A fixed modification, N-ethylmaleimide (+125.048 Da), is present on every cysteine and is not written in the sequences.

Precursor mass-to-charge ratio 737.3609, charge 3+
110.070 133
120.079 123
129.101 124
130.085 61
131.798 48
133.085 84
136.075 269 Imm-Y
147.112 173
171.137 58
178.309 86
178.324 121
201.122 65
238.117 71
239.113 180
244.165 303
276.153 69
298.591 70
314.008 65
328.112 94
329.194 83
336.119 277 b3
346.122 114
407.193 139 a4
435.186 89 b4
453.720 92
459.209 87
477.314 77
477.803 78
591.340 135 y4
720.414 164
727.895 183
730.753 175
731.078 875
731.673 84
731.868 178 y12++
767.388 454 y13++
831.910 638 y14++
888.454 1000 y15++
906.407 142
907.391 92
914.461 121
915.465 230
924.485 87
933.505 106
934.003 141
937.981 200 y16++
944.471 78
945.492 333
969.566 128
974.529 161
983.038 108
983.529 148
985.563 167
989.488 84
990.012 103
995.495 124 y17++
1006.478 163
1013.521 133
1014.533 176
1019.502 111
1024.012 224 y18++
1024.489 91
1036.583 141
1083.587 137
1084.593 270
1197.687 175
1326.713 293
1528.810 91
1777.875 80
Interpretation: YGDVLEATQDLEGLDYRPR (0.90)
Chemical formula: C96H148N26O34
Theoretical neutral mass: 2209.0651 Da
Bond coverage: 8 of 18
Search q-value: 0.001
Order taken from the database: T8-D15, Y16-R19

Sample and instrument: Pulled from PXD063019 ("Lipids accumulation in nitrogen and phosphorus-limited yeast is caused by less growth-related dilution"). Species in the dataset: Yarrowia lipolytica and Rhodotorula toruloides. Sample details: strain: IFO0880; material: cells; method: label-free data-dependent acquisition, Orbitrap Fusion Lumos. For digestion, trypsin was used. Fragmentation type: HCD.